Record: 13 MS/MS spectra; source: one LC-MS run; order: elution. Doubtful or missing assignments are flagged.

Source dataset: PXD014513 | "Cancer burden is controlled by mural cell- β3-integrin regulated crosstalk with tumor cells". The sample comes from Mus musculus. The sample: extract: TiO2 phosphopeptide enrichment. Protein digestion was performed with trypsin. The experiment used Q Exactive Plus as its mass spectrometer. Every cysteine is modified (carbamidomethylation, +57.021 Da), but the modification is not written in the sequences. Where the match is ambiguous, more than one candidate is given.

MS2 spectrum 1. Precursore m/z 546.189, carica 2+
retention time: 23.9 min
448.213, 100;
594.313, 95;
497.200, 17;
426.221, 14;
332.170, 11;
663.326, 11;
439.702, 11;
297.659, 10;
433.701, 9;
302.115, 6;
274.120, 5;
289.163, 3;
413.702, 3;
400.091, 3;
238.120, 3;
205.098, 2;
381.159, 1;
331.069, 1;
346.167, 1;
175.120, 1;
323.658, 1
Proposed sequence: S(+79.97)YS(+79.97)PAHNR
Confidence in the match: highly likely
Close rivals: none in contention
Explained intensity: 52%
Bonds covered: 5 of 7
Neutral mass: 1090.363 Da
What each peak is:
594.31 y5
497.20 parent-H3PO4++
426.22 y3
332.17 y6-H3PO4++
297.66 y5++
289.16 y2
413.70 y7-H3PO4++
400.09 b3-H3PO4
381.16 y6++
331.07 b2
175.12 y1

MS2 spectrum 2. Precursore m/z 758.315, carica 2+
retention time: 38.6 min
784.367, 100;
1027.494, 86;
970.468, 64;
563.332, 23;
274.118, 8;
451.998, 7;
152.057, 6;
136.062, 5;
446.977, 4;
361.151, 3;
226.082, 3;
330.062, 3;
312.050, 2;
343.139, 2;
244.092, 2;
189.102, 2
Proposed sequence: SS(+79.97)SFGSVSTSSTSSK
Confidence in the match: about even
Close rivals: S(+79.97)SSFGSVSTSSTSSK (less likely); SSS(+79.97)FGSVSTSSTSSK (less likely)
Neutral mass: 1514.615 Da
What each peak is for the first candidate:
784.37 y8
1027.49 y11
970.47 y10
244.09 b3-H3PO4

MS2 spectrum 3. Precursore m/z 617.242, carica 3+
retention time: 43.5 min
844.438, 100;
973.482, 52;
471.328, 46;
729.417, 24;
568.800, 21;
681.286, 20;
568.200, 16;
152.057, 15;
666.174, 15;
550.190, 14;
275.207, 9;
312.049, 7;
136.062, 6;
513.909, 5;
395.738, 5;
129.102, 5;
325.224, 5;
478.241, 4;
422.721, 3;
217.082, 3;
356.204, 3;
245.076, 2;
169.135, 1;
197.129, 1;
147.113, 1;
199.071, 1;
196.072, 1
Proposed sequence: GGS(+79.97)S(+79.97)GEELEDEEPVKK
Confidence in the match: highly likely
Close rivals: none in contention
Explained intensity: 71%
Bonds covered: 6 of 15
Neutral mass: 1848.704 Da
What each peak is:
844.44 y7
973.48 y8
471.33 y4
729.42 y6
666.17 b7-H3PO4
275.21 y2
129.10 y1-H2O
325.22 PVK internal
478.24 y8-H2O++
422.72 y7++
217.08 ED-CO internal
356.20 y6-H2O++
245.08 ED internal
169.14 PV-CO internal
197.13 PV internal
147.11 y1

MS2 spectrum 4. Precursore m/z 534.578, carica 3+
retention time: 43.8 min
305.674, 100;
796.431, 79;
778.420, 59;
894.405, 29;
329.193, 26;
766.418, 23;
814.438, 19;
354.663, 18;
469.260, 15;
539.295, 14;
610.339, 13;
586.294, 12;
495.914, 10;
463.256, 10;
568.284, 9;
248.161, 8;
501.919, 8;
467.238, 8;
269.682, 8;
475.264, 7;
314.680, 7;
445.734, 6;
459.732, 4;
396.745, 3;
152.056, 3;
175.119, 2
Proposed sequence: RRIS(+79.97)DPLTSS(+79.97)PGR
Confidence in the match: more likely than not
Close rivals: RRIS(+79.97)DPLTS(+79.97)SPGR (less likely); RRIS(+79.97)DPLT(+79.97)SSPGR (less likely)
Neutral mass: 1600.712 Da
What each peak is for the first candidate:
305.67 b5-H3PO4++
796.43 y8-H3PO4
894.41 y8
329.19 y3
354.66 b5++
610.34 b5-H3PO4
586.29 y6-H3PO4
248.16 b4-H3PO4++
501.92 parent-H3PO4+++
459.73 b7++
175.12 y1

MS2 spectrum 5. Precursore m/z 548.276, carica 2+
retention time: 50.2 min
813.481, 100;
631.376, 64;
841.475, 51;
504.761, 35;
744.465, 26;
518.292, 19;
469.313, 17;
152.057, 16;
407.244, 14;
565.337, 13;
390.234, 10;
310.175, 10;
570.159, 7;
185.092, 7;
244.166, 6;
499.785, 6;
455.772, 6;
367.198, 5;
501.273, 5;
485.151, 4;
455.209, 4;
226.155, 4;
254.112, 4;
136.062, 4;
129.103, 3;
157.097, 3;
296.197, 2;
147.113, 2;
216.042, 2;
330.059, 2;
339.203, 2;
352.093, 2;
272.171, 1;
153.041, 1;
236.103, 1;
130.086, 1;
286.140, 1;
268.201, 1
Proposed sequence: SPS(+79.97)LLQSGVK
Confidence in the match: almost certain
Close rivals: none in contention
Explained intensity: 65%
Bonds covered: 7 of 9
Neutral mass: 1094.537 Da
What each peak is:
813.48 y8-H3PO4
631.38 y6
504.76 y9++
744.47 y7
518.29 y5
407.24 y8-H3PO4++
390.23 y4
185.09 b2
455.77 y9-H3PO4++
367.20 b4-H3PO4
254.11 b3-H3PO4
129.10 y1-H2O
157.10 a2
147.11 y1
352.09 b3
130.09 y1-NH3

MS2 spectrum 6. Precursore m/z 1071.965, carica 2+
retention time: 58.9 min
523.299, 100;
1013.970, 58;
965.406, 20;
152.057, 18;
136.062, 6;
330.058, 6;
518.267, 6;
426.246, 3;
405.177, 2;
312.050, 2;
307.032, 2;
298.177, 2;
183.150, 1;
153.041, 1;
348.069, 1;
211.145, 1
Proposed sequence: LPSYGLCESGNTSSS(+79.97)PPGPR
Confidence in the match: about even
Close rivals: LPSYGLCESGNTS(+79.97)SSPPGPR (less likely); LPSYGLCESGNTSS(+79.97)SPPGPR (less likely)
Neutral mass: 2141.915 Da
What each peak is for the first candidate:
523.30 y5
965.41 y9
518.27 b5
426.25 y4
405.18 PSYG internal
298.18 b3
183.15 a2
211.15 b2

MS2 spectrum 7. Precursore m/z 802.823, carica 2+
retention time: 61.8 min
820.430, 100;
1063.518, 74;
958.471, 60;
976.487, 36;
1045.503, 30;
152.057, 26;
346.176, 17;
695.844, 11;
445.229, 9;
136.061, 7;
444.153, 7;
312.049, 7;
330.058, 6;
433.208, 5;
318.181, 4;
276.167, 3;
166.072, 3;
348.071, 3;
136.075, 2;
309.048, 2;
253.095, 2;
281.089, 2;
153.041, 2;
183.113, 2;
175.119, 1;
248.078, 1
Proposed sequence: S(+79.97)LYSSS(+79.97)PGGAYVTR
Confidence in the match: almost certain
Close rivals: none in contention
Explained intensity: 62%
Bonds covered: 5 of 13
Neutral mass: 1603.631 Da
What each peak is:
820.43 y8
1063.52 y11-H3PO4
976.49 y10-H3PO4
346.18 b3-H3PO4
445.23 y9-H3PO4++
444.15 b3
433.21 b4-H3PO4
276.17 y2
136.08 imm Y
253.10 a2
281.09 b2
183.11 b2-H3PO4
175.12 y1

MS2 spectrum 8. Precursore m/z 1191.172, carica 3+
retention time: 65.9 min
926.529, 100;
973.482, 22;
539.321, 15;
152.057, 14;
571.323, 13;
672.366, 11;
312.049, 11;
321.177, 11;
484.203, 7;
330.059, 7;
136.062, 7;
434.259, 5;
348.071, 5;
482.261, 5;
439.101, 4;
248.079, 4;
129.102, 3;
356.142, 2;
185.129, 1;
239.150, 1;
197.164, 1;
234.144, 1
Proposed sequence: KIALESVGQPEEQMESGNCS(+79.97)GGDDDWTHLSSK
Confidence in the match: less likely
Close rivals: KIALESVGQPEEQMES(+79.97)GNCSGGDDDWTHLSSK (less likely)
Neutral mass: 3570.494 Da
What each peak is for the first candidate:
926.53 b9
973.48 y8
571.32 y5
672.37 y6
321.18 y3
484.20 QPEE internal
434.26 y4
129.10 y1-H2O
356.14 PEE internal
185.13 IA internal
234.14 y2

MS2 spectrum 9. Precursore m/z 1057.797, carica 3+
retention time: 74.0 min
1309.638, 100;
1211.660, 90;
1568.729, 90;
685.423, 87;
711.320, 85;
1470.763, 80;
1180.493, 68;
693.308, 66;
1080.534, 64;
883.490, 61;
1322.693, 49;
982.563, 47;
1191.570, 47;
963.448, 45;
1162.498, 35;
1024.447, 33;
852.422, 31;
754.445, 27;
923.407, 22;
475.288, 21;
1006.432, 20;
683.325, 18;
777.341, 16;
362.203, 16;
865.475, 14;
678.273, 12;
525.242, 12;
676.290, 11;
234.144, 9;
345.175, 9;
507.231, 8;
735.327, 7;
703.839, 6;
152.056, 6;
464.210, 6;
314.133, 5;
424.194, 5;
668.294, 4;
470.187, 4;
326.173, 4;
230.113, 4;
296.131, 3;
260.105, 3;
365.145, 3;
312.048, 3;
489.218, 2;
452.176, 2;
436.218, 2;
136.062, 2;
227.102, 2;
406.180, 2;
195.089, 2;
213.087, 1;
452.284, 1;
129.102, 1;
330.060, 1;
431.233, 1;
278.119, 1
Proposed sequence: GHTQTWPDTSS(+79.97)PEVMQTQVES(+79.97)PLLQSK
Confidence in the match: more likely than not
Close rivals: GHTQTWPDTS(+79.97)SPEVMQTQVES(+79.97)PLLQSK (less likely)
Neutral mass: 3170.369 Da
What each peak is for the first candidate:
1309.64 y11
1211.66 y11-H3PO4
1568.73 y13
685.42 y6
711.32 b6
1470.76 y13-H3PO4
1180.49 b11-H3PO4
693.31 b6-H2O
1080.53 y9
883.49 y8-H3PO4
982.56 y9-H3PO4
1191.57 y10-NH3
963.45 y8-H2O
1024.45 b9
852.42 y7
754.45 y7-H3PO4
923.41 b8
475.29 y4
1006.43 b9-H2O
683.33 a6
362.20 y3
525.24 b5
234.14 y2
345.18 y3-NH3
507.23 b5-H2O
314.13 PDT internal
424.19 b4
326.17 PEV internal
230.11 TQ internal
260.11 MQ internal
227.10 PE internal
406.18 b4-H2O
195.09 b2
213.09 PD internal
452.28 PLLQ internal
129.10 y1-H2O

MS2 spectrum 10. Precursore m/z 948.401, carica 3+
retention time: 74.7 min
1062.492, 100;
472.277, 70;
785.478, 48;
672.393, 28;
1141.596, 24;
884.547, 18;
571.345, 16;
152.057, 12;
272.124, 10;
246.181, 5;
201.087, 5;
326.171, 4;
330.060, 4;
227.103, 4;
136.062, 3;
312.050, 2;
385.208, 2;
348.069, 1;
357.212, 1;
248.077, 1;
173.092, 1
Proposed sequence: AEALS(+79.97)SLHGDDQDS(+79.97)EDEVLTVPEVK
Confidence in the match: less likely
Close rivals: AEALSS(+79.97)LHGDDQDS(+79.97)EDEVLTVPEVK (less likely); AEALS(+79.97)S(+79.97)LHGDDQDSEDEVLTVPEVK (less likely)
Neutral mass: 2842.181 Da
What each peak is for the first candidate:
472.28 y4
785.48 y7
672.39 y6
884.55 y8
571.35 y5
272.12 b3
246.18 y2
201.09 b2
326.17 VPE internal
227.10 PE internal
385.21 b4
357.21 y3-H2O
173.09 a2

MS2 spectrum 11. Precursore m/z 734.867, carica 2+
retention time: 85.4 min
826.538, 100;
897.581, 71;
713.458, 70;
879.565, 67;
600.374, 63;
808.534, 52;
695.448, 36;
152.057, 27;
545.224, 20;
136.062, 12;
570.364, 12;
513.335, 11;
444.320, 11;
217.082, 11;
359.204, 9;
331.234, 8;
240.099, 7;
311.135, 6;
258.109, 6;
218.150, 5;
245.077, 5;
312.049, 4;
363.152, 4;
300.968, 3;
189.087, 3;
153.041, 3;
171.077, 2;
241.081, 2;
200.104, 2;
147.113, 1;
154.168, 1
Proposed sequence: TDEQALLSS(+79.97)ILAK
Confidence in the match: more likely than not
Close rivals: TDEQALLS(+79.97)SILAK (less likely)
Neutral mass: 1467.719 Da
What each peak is for the first candidate:
826.54 y8-H3PO4
897.58 y9-H3PO4
713.46 y7-H3PO4
600.37 y6-H3PO4
545.22 b5
513.34 y5-H3PO4
444.32 y4
217.08 b2
331.23 y3
240.10 EQ-H2O internal
258.11 EQ internal
218.15 y2
245.08 DE internal
189.09 a2
200.10 QA internal
147.11 y1

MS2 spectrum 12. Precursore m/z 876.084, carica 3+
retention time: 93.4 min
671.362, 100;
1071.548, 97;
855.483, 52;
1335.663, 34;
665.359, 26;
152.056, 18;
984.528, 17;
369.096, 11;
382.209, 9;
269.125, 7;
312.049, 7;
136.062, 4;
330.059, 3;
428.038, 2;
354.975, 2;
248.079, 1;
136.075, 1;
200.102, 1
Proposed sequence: AQS(+79.97)LPSVPLSCATYSEALPNWVR
Confidence in the match: about even
Close rivals: AQSLPS(+79.97)VPLSCATYSEALPNWVR (less likely); AQSLPSVPLS(+79.97)CATYSEALPNWVR (less likely)
Neutral mass: 2625.230 Da
What each peak is for the first candidate:
671.36 y5
1071.55 y9
855.48 y7
1335.66 y11
665.36 b7-H3PO4
984.53 y8
382.21 b4-H3PO4
269.13 b3-H3PO4
136.08 imm Y
200.10 b2

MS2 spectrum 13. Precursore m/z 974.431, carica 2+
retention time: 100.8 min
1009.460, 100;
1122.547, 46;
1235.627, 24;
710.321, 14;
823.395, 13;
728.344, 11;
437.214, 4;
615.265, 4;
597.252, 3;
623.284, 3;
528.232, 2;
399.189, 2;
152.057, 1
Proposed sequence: S(+79.97)LSESELIGELSADFDR
Confidence in the match: about even
Close rivals: SLS(+79.97)ESELIGELSADFDR (less likely); SLSES(+79.97)ELIGELSADFDR (less likely)
Neutral mass: 1946.847 Da
What each peak is for the first candidate:
1009.46 y9
1122.55 y10
1235.63 y11
710.32 y6
823.40 y7
728.34 b7-H3PO4
437.21 y3
615.27 b6-H3PO4
623.28 y5
399.19 b4-H3PO4